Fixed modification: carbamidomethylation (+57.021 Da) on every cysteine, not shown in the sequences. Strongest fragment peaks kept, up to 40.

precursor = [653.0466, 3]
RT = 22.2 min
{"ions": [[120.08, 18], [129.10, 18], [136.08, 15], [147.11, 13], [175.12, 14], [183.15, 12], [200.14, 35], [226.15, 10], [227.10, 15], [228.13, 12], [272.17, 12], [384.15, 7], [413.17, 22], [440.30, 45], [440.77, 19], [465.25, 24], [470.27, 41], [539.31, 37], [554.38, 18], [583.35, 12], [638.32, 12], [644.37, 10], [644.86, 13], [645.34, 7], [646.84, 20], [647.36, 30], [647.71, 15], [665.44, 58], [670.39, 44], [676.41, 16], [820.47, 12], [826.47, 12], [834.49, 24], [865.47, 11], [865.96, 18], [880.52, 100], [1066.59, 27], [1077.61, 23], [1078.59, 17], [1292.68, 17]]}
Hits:
#1 RLGLPKPEGEPLSLPTPR, probability 0.99
Error: +1.2 ppm
Share of listed intensity explained: 64%
Fragment ions:
y1 175.12
int. PK 226.15
int. PE 227.10
y2 272.17
int. PEGE 413.17
b4 440.30
y8++ 440.77
y4 470.27
b10++ 539.31
y5 583.35
int. PKPEGE 638.32
b12++ 644.37
y12++ 646.84
precursor-NH3+++ 647.36
b6 665.44
y6 670.39
y8 880.52
y10 1066.59
b10 1077.61
y12 1292.68

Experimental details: The sample was sourced from Homo sapiens. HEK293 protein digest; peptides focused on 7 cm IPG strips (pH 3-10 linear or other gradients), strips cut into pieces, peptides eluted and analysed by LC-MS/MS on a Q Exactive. The sample: run type: fraction series; strain: HEK293; material: cells; fraction: 18. Protein cleavage by trypsin. The fragments were produced by HCD.